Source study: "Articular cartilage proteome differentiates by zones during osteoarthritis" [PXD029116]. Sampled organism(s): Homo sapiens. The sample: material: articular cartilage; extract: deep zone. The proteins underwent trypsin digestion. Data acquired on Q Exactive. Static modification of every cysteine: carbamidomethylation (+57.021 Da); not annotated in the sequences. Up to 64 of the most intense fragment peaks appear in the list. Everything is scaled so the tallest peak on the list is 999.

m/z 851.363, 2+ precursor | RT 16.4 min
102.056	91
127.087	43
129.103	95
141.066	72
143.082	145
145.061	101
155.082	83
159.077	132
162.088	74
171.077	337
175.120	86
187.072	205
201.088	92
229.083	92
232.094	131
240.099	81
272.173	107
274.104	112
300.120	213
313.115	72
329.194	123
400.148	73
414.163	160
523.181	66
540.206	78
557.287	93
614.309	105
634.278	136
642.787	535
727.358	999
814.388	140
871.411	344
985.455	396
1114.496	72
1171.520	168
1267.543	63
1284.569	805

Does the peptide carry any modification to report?
Yes, the peptide is modified: oxidation on P6 and oxidation on P12.

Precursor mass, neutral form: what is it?
Mass (neutral) 1700.711 Da, computed as (m/z − 1.00728) × 2.

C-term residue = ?
R (arginine).

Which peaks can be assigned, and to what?
102.056,Imm-E
127.087,int GP-CO
143.082,int P(ox)G-CO
145.061,int SG
155.082,int GP
159.077,a2
171.077,int P(ox)G
175.120,y1
187.072,b2
201.088,int SP(ox)
232.094,int SGS
272.173,y2
274.104,b3
300.120,int P(ox)GE
313.115,b4-H2O
329.194,y3
400.148,b5-H2O
414.163,int P(ox)GEN
557.287,y5
614.309,y6
634.278,y13-NH3++
642.787,y13++
727.358,y7
814.388,y8
871.411,y9
985.455,y10
1114.496,y11
1171.520,y12
1267.543,y13-NH3
1284.569,y13

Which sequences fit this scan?
GESGSP(ox)GENGSP(ox)GPMGPR
Estimated confidence: probable

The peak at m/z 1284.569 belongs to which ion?
The m/z 1284.569 peak is y13, meaning the last 13 residues (PGENGSPGPMGPR), charge 1+.